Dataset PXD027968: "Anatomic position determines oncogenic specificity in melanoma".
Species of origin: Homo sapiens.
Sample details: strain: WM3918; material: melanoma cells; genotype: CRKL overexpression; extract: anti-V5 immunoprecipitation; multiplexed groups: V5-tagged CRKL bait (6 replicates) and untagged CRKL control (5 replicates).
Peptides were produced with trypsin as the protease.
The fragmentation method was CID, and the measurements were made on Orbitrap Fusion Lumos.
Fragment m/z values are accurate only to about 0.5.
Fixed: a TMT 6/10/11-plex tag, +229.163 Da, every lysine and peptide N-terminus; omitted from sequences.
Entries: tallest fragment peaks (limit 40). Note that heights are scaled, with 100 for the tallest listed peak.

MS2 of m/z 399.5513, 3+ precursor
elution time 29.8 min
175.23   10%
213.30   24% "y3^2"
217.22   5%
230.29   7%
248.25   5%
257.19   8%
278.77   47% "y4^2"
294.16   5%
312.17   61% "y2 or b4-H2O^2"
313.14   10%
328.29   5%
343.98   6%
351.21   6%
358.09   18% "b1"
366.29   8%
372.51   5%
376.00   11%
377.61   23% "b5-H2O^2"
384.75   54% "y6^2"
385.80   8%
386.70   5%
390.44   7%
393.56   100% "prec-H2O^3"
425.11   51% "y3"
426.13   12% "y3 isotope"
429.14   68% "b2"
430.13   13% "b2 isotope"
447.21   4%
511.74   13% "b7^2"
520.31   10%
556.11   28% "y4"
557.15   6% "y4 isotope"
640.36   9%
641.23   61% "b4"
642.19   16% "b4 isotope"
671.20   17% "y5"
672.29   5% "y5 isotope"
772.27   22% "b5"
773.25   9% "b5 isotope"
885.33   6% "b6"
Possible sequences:
1) QAPDMLHR | 99%
Modified residues: only the fixed ones
Chemical formula: C48[13C]4H86N15[15N]O14S
Intensity explained: 83%
Cleavages seen: 7 of 7
Source protein: Ras GTPase-activating protein-binding protein 1 (G3BP1, Q13283)
Location: 25-32
Observed mass: 1195.632 Da
Specificity: one end was not made by the enzyme
Order taken from the database: none